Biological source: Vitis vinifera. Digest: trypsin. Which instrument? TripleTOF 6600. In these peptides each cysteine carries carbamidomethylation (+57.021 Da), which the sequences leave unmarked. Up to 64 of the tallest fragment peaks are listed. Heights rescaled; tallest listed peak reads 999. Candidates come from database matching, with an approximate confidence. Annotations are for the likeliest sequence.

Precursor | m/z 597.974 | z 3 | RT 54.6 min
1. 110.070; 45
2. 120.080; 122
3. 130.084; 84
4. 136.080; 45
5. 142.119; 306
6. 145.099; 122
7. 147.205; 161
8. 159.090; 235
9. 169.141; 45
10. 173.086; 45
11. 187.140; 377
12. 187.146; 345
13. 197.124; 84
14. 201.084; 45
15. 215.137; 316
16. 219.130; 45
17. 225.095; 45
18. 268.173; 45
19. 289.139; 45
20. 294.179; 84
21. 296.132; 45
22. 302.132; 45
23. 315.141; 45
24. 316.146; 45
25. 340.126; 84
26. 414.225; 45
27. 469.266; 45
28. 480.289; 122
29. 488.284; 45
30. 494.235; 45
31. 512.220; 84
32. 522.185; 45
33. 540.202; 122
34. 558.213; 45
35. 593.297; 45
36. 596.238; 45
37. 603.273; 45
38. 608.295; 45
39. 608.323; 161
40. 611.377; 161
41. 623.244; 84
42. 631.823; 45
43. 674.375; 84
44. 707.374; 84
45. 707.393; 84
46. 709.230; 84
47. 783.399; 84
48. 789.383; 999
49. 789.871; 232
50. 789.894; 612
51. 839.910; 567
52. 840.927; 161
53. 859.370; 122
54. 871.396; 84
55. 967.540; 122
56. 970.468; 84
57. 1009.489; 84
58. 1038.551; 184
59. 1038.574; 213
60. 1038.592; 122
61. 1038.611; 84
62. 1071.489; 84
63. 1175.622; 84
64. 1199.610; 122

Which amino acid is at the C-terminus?
Lysine (K)

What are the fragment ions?
294.18 y(2) +FK | 608.32 y(4) +QW | 707.39 y(5) +V | 967.54 y(7) +FL | 1038.57 y(8) +A | 1175.62 y(9) +H | 631.82 y(10)^2+ +S | 789.38 y(13)^2+ +AED | 839.91 y(14)^2+ +T | 215.14 b(2) +IT | 130.08 y(1)-NH3 | 197.12 b(2)-H2O | 512.22 b(5)-H2O | 187.15 a(2) | 201.08 internal AE | 225.10 internal SH | 296.13 internal SHA | 302.13 internal TAE | 315.14 internal QW | 340.13 internal DSH | 488.28 internal FLVQ | 110.07 Imm-H | 120.08 Imm-F | 159.09 Imm-W | 789.87 y(13)^2+ M+1 | 789.89 y(13)^2+ M+1

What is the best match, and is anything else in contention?
ITAEDSHAFLVQWFK - 0.99

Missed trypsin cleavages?
None.

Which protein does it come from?
Carboxypeptidase (SCPL35_2, A0A438FZ08), residues 183 to 197; it is shared, with other genes numbering 6.

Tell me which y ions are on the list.
y2, y4, y5, y7, y8, y9, y10, y13 and y14.